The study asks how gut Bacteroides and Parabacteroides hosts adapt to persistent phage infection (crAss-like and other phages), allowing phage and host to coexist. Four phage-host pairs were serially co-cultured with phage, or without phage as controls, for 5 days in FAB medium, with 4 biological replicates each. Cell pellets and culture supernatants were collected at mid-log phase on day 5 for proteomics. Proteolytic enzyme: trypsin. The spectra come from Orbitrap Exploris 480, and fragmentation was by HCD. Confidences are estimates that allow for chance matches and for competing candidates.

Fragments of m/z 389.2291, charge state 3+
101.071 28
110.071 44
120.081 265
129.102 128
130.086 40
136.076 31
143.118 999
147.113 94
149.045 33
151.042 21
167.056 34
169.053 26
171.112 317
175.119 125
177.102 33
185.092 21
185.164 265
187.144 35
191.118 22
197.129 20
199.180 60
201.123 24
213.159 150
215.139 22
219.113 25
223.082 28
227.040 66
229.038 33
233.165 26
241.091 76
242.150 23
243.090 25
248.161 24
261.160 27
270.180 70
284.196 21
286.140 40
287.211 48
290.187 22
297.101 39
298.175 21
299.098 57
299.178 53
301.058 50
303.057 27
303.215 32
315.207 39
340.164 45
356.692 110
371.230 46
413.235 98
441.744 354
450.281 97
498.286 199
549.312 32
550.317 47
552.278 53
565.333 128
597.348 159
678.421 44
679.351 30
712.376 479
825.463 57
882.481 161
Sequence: GLLGIDFFKR (0.99)
Molecular formula: C56H88N14O13
Error: -0.0 ppm
Explained intensity: 61%
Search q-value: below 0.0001
Protein match: Probable endonuclease 4 (nfo, A0A139KWQ4)
Organism: Bacteroides intestinalis
Observed mass: 1164.665 Da
Identified fragments: 120.081 immonium F, 143.118 a2, 171.112 b2, 175.119 y1, 284.196 b3, 286.140 GID internal, 299.178 y4++, 303.215 y2, 356.692 y5++, 413.235 y6++, 441.744 y7++, 450.281 y3, 498.286 y8++, 597.348 y4, 712.376 y5, 825.463 y6, 882.481 y7